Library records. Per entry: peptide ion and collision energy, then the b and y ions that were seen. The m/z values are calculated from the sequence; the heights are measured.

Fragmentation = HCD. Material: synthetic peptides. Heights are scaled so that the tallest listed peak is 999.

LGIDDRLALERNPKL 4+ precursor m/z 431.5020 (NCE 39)
132.102 [839] = y1
171.113 [604] = b2
260.197 [201] = y2
357.250 [135] = y3
427.740 [405] = b8(2+)
456.253 [188] = b12(3+)
531.302 [170] = b14(3+)
605.375 [326] = y10(2+)
662.888 [575] = y11(2+)
670.352 [126] = b6
720.402 [999] = y12(2+)
756.436 [304] = y6
854.473 [178] = b8
869.520 [172] = y7
940.557 [239] = y8
1053.641 [145] = y9

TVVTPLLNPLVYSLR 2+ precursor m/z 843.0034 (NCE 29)
175.119 [93] = y1
201.123 [908] = b2
288.203 [23] = y2
300.192 [365] = b3
375.235 [63] = y3
401.239 [276] = b4
424.255 [20] = y7(2+)
498.292 [34] = b5
538.298 [122] = y4
637.367 [39] = y5
642.887 [759] = y11(2+)
693.411 [262] = y12(2+)
724.460 [19] = b7
847.504 [485] = y7
961.547 [402] = y8
1074.631 [190] = y9
1187.715 [59] = y10
1284.767 [999] = y11
1385.815 [243] = y12
1484.884 [109] = y13

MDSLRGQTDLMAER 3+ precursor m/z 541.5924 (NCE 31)
175.119 [122] = y1
247.075 [114] = b2
253.623 [9] = y4(2+)
304.162 [9] = y2
310.165 [10] = y5(2+)
334.107 [11] = b3
375.199 [157] = y3
502.727 [14] = b9(2+)
506.239 [236] = y4
588.793 [50] = y10(2+)
603.292 [14] = b5
619.323 [186] = y5
645.335 [75] = y11(2+)
688.851 [654] = y12(2+)
734.350 [90] = y6
746.365 [999] = y13(2+)
788.372 [46] = b7
835.398 [49] = y7
1004.447 [99] = b9
1020.478 [11] = y9
1117.531 [46] = b10

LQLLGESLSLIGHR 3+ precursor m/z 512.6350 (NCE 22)
175.119 [11] = y1
242.150 [358] = b2
298.187 [11] = y5(2+)
341.703 [19] = y6(2+)
355.234 [99] = b3
369.199 [56] = y3
398.245 [15] = y7(2+)
468.318 [21] = b4
482.283 [48] = y4
534.793 [216] = y10(2+)
591.336 [310] = y11(2+)
595.367 [28] = y5
647.878 [999] = y12(2+)
682.399 [42] = y6
711.907 [119] = y13(2+)

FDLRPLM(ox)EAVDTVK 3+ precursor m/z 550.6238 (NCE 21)
147.113 [22] = y1
246.181 [7] = y2
263.103 [327] = b2
266.648 [14] = b4(2+)
281.166 [6] = y5(2+)
315.174 [8] = b5(2+)
316.684 [6] = y6(2+)
347.229 [33] = y3
371.716 [38] = b6(2+)
376.187 [23] = b3
381.206 [7] = y7(2+)
445.234 [330] = b7(2+)
454.723 [65] = y8(2+)
462.256 [51] = y4
509.755 [169] = b8(2+)
532.288 [67] = b4
545.273 [216] = b9(2+)
559.792 [102] = y10(2+)
561.324 [169] = y5
594.808 [18] = b10(2+)
629.341 [6] = b5
632.361 [98] = y6
637.842 [208] = y11(2+)
652.321 [14] = b11(2+)
694.384 [999] = y12(2+)
702.845 [10] = b12(2+)
742.425 [55] = b6
751.898 [494] = y13(2+)
761.404 [183] = y7
889.460 [16] = b7
908.439 [15] = y8
1018.503 [8] = b8
1089.540 [6] = b9
1118.576 [5] = y10

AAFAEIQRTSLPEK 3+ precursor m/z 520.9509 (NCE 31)
143.081 [270] = b2
147.113 [229] = y1
187.108 [23] = y3(2+)
276.155 [29] = y2
290.150 [138] = b3
373.208 [431] = y3
479.769 [96] = y8(2+)
486.292 [25] = y4
536.311 [149] = y9(2+)
538.280 [27] = b10(2+)
600.833 [532] = y10(2+)
636.351 [999] = y11(2+)
643.349 [47] = b12(2+)
674.372 [35] = y6
709.886 [962] = y12(2+)
731.372 [56] = b7
745.404 [165] = y13(2+)

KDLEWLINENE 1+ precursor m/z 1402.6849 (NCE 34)
244.129 [367] = b2
262.103 [103] = y2
357.213 [470] = b3
391.146 [38] = y3
486.256 [353] = b4
505.189 [98] = y4
618.273 [66] = y5
672.335 [632] = b5
785.419 [999] = b6
898.503 [533] = b7
1141.589 [56] = b9

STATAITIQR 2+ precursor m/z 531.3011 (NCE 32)
175.119 [153] = y1
189.087 [332] = b2
260.124 [72] = b3
303.178 [105] = y2
315.700 [23] = y5(2+)
361.172 [87] = b4
401.743 [13] = y7(2+)
416.262 [200] = y3
432.209 [60] = b5
517.309 [956] = y4
545.293 [10] = b6
630.393 [999] = y5
701.430 [911] = y6
802.478 [902] = y7
873.515 [796] = y8

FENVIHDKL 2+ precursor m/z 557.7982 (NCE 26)
132.102 [262] = y1
260.197 [234] = y2
277.118 [653] = b2
391.161 [279] = b3
419.743 [288] = y7(2+)
490.230 [296] = b4
492.251 [249] = b8(2+)
512.283 [534] = y4
625.367 [560] = y5
724.435 [242] = y6
838.478 [999] = y7
967.521 [221] = y8

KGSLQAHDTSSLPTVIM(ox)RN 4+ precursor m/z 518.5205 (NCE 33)
133.061 [398] = y1
186.124 [33] = b2
218.602 [11] = y3(2+)
273.156 [9] = b3
275.144 [219] = y4(2+)
289.162 [111] = y2
324.679 [60] = y5(2+)
361.701 [51] = b7(2+)
375.202 [10] = y6(2+)
386.240 [27] = b4
419.214 [195] = b8(2+)
423.729 [537] = y7(2+)
436.197 [505] = y3
441.561 [12] = b13(3+)
469.738 [328] = b9(2+)
475.244 [16] = b14(3+)
480.271 [25] = y8(2+)
496.249 [31] = y13(3+)
513.254 [262] = b10(2+)
549.281 [999] = y4
556.770 [722] = b11(2+)
613.312 [493] = b12(2+)
629.319 [31] = y17(3+)
648.350 [386] = y5
661.839 [51] = b13(2+)
675.340 [22] = y12(2+)
712.362 [79] = b14(2+)
722.394 [46] = b7
749.397 [240] = y6
837.421 [27] = b8
846.450 [96] = y7
1112.533 [45] = b11
1225.617 [50] = b12

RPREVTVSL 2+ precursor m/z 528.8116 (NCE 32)
132.102 [290] = y1
219.134 [999] = y2
254.161 [132] = b2
270.156 [295] = b4(2+)
318.202 [39] = y3
319.690 [106] = b5(2+)
370.214 [484] = b6(2+)
402.235 [78] = y7(2+)
410.262 [89] = b3
419.250 [51] = y4
419.748 [553] = b7(2+)
450.761 [46] = y8(2+)
463.264 [966] = b8(2+)
539.305 [28] = b4
638.373 [28] = b5
739.421 [38] = b6
803.462 [130] = y7
838.489 [125] = b7
900.515 [483] = y8

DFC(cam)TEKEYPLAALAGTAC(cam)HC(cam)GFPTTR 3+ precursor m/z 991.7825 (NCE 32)
175.119 [584] = y1
263.103 [308] = b2
276.167 [170] = y2
423.133 [287] = b3
474.267 [999] = y4
488.227 [232] = y8(2+)
537.216 [163] = b8(2+)
568.242 [227] = y9(2+)
585.742 [326] = b9(2+)
603.761 [232] = y10(2+)
642.284 [327] = b10(2+)
654.285 [182] = y11(2+)
677.803 [501] = b11(2+)
678.357 [395] = y6
682.795 [260] = y12(2+)
713.321 [381] = b12(2+)
718.314 [479] = y13(2+)
810.375 [170] = y15(2+)
838.388 [680] = y7
845.893 [161] = y16(2+)
910.361 [480] = b7
950.961 [554] = y18(2+)
975.447 [569] = y8
1032.493 [274] = y19(2+)
1073.424 [435] = b8
1135.477 [555] = y9
1206.514 [250] = y10
1307.562 [321] = y11
1364.583 [848] = y12
1425.635 [172] = b12
1435.620 [625] = y13
1548.705 [268] = y14

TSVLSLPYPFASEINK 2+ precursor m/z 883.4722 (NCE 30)
147.113 [81] = y1
189.087 [35] = b2
261.156 [63] = y2
288.155 [142] = b3
401.239 [62] = b4
453.240 [31] = y8(2+)
488.271 [50] = b5
590.314 [54] = y5
661.352 [48] = y6
905.473 [472] = y8
1068.536 [56] = y9
1165.589 [999] = y10
1278.673 [133] = y11
1365.705 [147] = y12
1478.789 [47] = y13
1505.789 [55] = b14